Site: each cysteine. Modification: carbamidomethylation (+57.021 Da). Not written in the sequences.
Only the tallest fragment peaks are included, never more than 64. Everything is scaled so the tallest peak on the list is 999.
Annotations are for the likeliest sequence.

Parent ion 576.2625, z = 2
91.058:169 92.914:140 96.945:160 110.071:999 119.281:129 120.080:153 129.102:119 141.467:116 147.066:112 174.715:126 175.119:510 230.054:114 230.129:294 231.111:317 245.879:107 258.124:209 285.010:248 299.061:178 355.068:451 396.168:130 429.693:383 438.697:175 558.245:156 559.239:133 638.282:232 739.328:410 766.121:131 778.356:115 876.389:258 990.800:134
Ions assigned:
175.12: y1 +R
638.28: y5
739.33: y6 +T
876.39: y7 +H
438.70: y7 2+
429.69: y7-H2O 2+
258.12: b2-H2O
110.07: Imm-H
120.08: Imm-F
ID: QFHTFSNDR
Estimated probability: 99%
Chemical formula: C50H70N16O16; Calculated monoisotopic mass: 1150.5156 Da; Error: -4.4 ppm; Cleavages seen: 4 of 8

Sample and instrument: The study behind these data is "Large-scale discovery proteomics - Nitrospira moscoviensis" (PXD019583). Organism: Nitrospira moscoviensis. Conditions of this sample: run type: fraction series; strain: M-1; genome: NZ_CP011801.1; material: cells; medium: NOB mineral salts medium with nitrite; setting: membrane bioreactor, steady state; extract: soluble protein fraction, high pH reversed-phase fractionated; fraction: high pH fraction 8. The peptides come from proteins digested with trypsin. Acquisition instrument: Q Exactive.